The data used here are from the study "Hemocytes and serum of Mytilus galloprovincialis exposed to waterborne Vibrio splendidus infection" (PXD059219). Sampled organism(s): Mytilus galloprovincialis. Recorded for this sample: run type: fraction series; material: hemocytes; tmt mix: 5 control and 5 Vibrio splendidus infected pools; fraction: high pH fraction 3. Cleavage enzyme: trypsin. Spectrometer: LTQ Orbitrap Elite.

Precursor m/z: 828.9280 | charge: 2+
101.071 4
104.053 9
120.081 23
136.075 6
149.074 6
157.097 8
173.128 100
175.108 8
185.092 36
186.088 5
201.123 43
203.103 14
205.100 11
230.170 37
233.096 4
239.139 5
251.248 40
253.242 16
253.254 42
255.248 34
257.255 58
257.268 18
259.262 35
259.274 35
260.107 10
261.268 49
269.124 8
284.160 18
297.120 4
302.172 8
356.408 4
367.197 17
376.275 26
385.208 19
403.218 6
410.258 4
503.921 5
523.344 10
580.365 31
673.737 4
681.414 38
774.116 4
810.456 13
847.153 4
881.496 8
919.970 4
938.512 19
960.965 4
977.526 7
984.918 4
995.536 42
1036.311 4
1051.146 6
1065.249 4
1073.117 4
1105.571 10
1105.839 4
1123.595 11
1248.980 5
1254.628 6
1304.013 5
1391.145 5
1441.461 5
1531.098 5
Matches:
  SITTMQGGAETGFK[+229.1629] | 99%
Mods: a TMT 6/10/11-plex tag on K14
Formula: C68[13C]4H118N17[15N]O24S
Monoisotopic mass: 1655.8392 Da
Precursor mass error: +1.4 ppm
Intensity explained: 54%
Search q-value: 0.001
Taxon: Mytilus galloprovincialis
Neutral mass: 1655.841 Da
Matched peaks:
y1: 376.275
y2: 523.344
y3: 580.365
y4: 681.414
y5: 810.456
y6: 881.496
y7: 938.512
y8: 995.536
y9: 1123.595
y10: 1254.628
b2: 201.123
b3: 302.172
b4: 403.218
y8-H2O: 977.526
b3-H2O: 284.160
b4-H2O: 385.208
a2: 173.128
internal TT-CO: 175.108
internal TT-H2O: 185.092
internal QG: 186.088
internal TT: 203.103
internal TM-CO: 205.100
internal TM: 233.096
internal MQ: 260.107
immonium Q: 101.071
immonium M: 104.053
immonium F: 120.081
whole tag: 230.170